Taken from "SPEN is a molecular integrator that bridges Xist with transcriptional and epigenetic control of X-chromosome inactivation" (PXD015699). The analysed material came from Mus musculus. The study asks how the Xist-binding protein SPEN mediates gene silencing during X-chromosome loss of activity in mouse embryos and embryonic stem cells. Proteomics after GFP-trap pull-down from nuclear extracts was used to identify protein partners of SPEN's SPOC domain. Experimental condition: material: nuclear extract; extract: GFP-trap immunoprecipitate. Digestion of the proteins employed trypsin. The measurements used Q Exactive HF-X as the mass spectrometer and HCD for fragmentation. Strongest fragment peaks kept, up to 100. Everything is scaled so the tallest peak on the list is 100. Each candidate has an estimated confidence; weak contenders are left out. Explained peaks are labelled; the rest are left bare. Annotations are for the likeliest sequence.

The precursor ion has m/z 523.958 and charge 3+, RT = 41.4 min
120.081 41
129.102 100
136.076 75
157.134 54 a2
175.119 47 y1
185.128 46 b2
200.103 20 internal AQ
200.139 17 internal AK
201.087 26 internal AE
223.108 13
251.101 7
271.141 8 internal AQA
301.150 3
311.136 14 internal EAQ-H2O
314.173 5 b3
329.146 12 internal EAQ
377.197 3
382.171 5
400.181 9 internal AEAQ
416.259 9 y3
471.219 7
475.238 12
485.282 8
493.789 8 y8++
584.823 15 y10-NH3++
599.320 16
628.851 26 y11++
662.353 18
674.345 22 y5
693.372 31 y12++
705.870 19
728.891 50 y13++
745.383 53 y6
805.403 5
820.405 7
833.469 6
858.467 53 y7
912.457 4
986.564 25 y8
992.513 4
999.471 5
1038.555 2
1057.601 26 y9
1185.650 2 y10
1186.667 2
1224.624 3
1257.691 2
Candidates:
1. IAEAQAKLAEEQLR: high, 99%
Modified residues: none; Formula: C67H116N20O23; Calculated monoisotopic mass: 1568.8522 Da; Share of listed intensity explained: 61%; Protein match: Arginine and glutamate-rich protein 1 (Arglu1, Q3UL36); Observed mass: 1568.852 Da